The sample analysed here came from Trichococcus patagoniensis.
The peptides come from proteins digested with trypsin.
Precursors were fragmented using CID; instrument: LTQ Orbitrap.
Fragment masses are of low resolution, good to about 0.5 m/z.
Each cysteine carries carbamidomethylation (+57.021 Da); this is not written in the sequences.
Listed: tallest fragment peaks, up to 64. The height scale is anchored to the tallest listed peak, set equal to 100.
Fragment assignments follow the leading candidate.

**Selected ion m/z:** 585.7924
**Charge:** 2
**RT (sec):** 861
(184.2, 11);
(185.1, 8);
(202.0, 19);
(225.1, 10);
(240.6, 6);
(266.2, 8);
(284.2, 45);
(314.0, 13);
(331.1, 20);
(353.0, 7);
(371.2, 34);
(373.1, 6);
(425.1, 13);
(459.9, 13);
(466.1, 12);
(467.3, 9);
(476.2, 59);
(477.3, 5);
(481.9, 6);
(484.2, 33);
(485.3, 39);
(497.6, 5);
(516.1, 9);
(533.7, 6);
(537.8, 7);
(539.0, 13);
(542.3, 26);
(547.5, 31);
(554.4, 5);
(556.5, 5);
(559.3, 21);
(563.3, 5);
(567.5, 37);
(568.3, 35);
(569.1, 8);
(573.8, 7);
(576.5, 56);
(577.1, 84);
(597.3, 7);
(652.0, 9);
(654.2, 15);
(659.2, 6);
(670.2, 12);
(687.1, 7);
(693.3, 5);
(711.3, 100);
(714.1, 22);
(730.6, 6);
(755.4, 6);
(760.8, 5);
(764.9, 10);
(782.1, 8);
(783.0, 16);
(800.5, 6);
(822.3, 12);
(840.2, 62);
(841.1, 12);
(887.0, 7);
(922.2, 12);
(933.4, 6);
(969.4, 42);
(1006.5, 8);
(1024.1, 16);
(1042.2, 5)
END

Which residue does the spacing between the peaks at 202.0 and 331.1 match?
The step is 129.1; glutamate (E) has residue mass 129.0 and matches it.

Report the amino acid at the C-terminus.
Lysine, symbol K.

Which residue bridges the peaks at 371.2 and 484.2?
With a residue mass of 113.1, leucine or isoleucine (L/I) matches the gap of 113.0.

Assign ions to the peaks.
284.2,y2 +HK
371.2,y3 +S
484.2,y4 +L
597.3,y5 +I
654.2,y6 +G
711.3,y7 +G
840.2,y8 +E
969.4,y9 +E
485.3,y9^2+
542.3,y10^2+ +N
202.0,b2 +SN
331.1,b3 +E
459.9,b4 +E
687.1,b7 +GGI
800.5,b8 +L
266.2,y2-H2O
353.0,y3-H2O
467.3,y4-NH3
693.3,y7-H2O
184.2,b2-H2O
314.0,b3-NH3
670.2,b7-NH3
659.2,a7
577.1,prec-H2O^2+
841.1,y8 isotope

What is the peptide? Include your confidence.
SNEEGGILSHK, 99%

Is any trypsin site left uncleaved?
Missed sites: 0.